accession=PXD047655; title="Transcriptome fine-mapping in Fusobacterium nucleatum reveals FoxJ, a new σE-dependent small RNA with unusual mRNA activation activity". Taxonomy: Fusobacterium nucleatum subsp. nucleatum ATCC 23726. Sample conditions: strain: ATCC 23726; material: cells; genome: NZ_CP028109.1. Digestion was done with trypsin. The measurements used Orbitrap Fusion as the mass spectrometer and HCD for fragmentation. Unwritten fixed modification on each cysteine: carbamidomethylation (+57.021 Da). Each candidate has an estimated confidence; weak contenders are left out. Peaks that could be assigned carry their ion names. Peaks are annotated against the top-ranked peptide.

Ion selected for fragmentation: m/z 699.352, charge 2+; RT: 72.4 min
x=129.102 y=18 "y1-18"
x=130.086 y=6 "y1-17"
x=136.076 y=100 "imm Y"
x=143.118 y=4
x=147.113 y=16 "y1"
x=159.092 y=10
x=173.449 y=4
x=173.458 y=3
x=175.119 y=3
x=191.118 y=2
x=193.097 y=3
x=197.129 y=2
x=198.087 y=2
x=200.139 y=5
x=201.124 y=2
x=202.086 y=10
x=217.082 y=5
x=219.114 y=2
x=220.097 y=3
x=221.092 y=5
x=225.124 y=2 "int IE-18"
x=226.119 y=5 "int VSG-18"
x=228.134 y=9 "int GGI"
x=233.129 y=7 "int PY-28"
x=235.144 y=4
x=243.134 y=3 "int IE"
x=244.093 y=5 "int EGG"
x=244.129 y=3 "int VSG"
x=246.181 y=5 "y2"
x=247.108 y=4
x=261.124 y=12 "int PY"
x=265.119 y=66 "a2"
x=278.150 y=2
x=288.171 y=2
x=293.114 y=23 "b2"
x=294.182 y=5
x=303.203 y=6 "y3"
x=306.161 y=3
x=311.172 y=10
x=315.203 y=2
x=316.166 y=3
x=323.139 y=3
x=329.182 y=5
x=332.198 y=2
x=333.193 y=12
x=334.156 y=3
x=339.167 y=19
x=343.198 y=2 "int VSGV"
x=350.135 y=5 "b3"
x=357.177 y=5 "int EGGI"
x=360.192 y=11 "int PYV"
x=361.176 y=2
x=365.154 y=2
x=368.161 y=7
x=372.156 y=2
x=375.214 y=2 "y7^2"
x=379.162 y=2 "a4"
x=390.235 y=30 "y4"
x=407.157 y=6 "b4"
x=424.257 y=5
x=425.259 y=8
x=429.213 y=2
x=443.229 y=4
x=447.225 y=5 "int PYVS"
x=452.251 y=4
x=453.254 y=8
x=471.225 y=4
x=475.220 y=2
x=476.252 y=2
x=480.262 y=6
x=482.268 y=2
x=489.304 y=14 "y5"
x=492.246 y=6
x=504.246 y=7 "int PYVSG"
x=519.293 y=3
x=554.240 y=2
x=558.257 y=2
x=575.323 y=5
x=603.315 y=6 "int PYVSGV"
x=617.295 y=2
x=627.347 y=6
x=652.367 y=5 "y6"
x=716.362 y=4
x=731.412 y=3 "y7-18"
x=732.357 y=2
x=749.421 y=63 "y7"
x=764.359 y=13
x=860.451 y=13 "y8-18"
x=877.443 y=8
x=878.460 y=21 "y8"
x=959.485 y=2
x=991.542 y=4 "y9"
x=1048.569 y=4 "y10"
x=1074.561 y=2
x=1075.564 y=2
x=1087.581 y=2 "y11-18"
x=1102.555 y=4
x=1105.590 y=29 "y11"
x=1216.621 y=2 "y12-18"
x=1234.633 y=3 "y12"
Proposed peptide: YEGGIEPYVSGVK
Est. probability: 0.99
Modified residues: none; Molecular formula: C64H96N14O21; Bond coverage: 12 of 12; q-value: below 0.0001; From protein: Lipoprotein releasing system, transmembrane protein, LolC/E family (lolE, D5RAJ0); Protein positions: 96-108; Protein's organism: Fusobacterium nucleatum; Measured neutral mass: 1396.689 Da; Residues the ladder does not order: none